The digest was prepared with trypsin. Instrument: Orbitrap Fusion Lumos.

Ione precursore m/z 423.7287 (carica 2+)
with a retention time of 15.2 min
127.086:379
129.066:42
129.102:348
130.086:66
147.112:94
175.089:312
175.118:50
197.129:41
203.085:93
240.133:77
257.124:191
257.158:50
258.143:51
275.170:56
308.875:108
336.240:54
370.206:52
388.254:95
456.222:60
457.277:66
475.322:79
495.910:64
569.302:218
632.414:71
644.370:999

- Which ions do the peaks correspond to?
  y1 (147.112); y2 (275.170); y3 (388.254); y6 (644.370); b2 (203.085); y1-H2O (129.102); y1-NH3 (130.086); y2-H2O (257.158); y2-NH3 (258.143); a2 (175.089); int GA (129.066); int GAQ (257.124); int QIQ (370.206)

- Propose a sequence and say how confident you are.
  AMGAQIQK (fairly high, 95%)

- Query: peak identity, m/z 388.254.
  The peak at m/z 388.254 comes from y3, that is, the last 3 residues (IQK), charge 1+.